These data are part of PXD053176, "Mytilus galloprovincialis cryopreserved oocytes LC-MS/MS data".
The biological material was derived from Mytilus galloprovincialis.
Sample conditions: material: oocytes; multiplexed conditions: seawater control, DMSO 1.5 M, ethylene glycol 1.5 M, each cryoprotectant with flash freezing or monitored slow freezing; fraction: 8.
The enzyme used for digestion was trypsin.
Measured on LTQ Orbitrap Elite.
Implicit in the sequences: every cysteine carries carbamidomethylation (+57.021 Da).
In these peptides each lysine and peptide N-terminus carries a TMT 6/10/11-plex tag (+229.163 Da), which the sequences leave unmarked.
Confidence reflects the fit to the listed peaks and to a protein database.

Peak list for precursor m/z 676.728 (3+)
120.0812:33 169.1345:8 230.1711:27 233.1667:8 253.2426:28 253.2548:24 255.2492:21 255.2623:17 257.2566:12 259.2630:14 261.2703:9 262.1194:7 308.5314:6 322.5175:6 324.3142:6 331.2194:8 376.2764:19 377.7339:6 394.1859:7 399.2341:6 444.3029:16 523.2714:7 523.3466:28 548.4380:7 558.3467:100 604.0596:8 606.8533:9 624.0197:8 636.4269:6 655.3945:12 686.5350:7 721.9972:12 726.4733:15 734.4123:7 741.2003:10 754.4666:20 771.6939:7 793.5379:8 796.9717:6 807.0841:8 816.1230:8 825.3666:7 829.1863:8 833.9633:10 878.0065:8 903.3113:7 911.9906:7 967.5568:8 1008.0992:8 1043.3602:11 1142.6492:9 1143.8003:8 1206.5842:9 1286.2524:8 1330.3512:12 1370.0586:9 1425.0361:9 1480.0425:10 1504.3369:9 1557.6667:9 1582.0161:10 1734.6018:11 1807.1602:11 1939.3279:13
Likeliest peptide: TLNPVFNETFIFK
Assignment confidence: confident, 99%
Mods: only the fixed ones; Calculated monoisotopic mass: 2027.1497 Da; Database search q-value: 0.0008; Species: Mytilus galloprovincialis; Residues whose order the peaks leave open: F6-F10
Peak identities:
120.0812 33 immonium F
169.1345 8 ?
230.1711 27 intact tag
233.1667 8 ?
253.2426 28 ?
253.2548 24 ?
255.2492 21 ?
255.2623 17 ?
257.2566 12 ?
259.2630 14 ?
261.2703 9 ?
262.1194 7 ?
308.5314 6 ?
322.5175 6 ?
324.3142 6 ?
331.2194 8 b1
376.2764 19 y1
377.7339 6 ?
394.1859 7 ?
399.2341 6 ?
444.3029 16 b2
523.2714 7 ?
523.3466 28 y2
548.4380 7 ?
558.3467 100 b3
604.0596 8 ?
606.8533 9 ?
624.0197 8 ?
636.4269 6 y3
655.3945 12 b4
686.5350 7 ?
721.9972 12 ?
726.4733 15 a5
734.4123 7 ?
741.2003 10 ?
754.4666 20 b5
771.6939 7 ?
793.5379 8 ?
796.9717 6 ?
807.0841 8 ?
816.1230 8 ?
825.3666 7 ?
829.1863 8 ?
833.9633 10 ?
878.0065 8 ?
903.3113 7 ?
911.9906 7 ?
967.5568 8 ?
1008.0992 8 ?
1043.3602 11 ?
1142.6492 9 ?
1143.8003 8 ?
1206.5842 9 ?
1286.2524 8 ?
1330.3512 12 ?
1370.0586 9 ?
1425.0361 9 ?
1480.0425 10 ?
1504.3369 9 ?
1557.6667 9 ?
1582.0161 10 ?
1734.6018 11 ?
1807.1602 11 ?
1939.3279 13 ?